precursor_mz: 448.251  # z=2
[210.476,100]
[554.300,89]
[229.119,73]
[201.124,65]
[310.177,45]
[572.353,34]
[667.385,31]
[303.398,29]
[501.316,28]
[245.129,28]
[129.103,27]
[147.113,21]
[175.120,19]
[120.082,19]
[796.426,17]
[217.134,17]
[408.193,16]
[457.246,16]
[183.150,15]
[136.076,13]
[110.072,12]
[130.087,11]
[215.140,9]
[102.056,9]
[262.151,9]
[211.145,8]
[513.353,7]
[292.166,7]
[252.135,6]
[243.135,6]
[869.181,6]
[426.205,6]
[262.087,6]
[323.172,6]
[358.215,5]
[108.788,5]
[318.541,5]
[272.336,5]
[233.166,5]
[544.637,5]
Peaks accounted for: y1 (147.11), y2 (310.18), y3 (457.25), y4 (554.30), y5 (667.39), y6 (796.43), b2 (229.12), y1-18 (129.10), y1-17 (130.09), y2-18 (292.17), a2 (201.12), internal-IP-28 (183.15), internal-IP (211.15), internal-EI-28 (215.14), internal-PF-28 (217.13), internal-EI (243.14), internal-PF (245.13), internal-IPF (358.22), internal-PFY (408.19), immonium E (102.06), immonium F (120.08), immonium Y (136.08)
Best match: VEIPFYK [firm, 99%]
PTMs: none
Calculated monoisotopic mass: 894.4851 Da
Cleavages seen: 6 of 6
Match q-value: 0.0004
Taxon: Drosophila melanogaster
Observed mass: 894.487 Da
Residues the ladder does not order: none

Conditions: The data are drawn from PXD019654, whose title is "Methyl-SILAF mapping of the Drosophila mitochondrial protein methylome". The sample originates from Drosophila melanogaster. Enzymatic digestion was performed using trypsin. Fragmentation was done with HCD.